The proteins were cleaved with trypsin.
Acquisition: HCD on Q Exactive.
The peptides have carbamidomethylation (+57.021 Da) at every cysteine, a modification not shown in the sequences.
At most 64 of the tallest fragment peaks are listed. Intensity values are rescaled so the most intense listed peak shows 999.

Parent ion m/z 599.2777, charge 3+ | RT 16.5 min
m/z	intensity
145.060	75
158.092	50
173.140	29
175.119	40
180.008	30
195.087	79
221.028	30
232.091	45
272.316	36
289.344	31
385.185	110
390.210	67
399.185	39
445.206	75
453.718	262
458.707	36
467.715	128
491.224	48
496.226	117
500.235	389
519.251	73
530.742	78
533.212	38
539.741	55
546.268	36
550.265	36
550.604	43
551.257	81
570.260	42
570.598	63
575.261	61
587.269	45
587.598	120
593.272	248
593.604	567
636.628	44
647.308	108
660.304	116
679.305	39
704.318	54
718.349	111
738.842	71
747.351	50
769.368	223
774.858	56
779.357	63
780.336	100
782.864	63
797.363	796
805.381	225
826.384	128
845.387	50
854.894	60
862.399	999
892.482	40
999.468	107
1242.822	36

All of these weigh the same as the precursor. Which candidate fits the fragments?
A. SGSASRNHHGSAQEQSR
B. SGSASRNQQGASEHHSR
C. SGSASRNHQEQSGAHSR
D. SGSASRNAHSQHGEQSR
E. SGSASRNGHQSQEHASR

The answer is A, SGSASRNHHGSAQEQSR. How many b and y ions does each candidate match? 23 for A, 10 for B, 13 for C, 11 for D and 9 for E.

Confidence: 0.99
Ions assigned: b2 at 145.060, y1-NH3 at 158.092, y1 at 175.119, int. HG at 195.087, b3 at 232.091, y3 at 390.210, b8++ at 399.185, b9-H2O++ at 458.707, b9++ at 467.715, y9-H2O++ at 491.224, b10++ at 496.226, y9++ at 500.235, y4 at 519.251, b11-H2O++ at 530.742, b11++ at 539.741, b6 at 546.268, y15+++ at 551.257, b12++ at 575.261, precursor-H2O+++ at 593.272, precursor-NH3+++ at 593.604, y5 at 647.308, b7 at 660.304, y6 at 718.349, y13-NH3++ at 738.842, y13++ at 747.351, a8 at 769.368, b8-H2O at 779.357, b8-NH3 at 780.336, y14++ at 782.864, b8 at 797.363, y7 at 805.381, y15++ at 826.384, y16++ at 854.894, y8 at 862.399, y9 at 999.468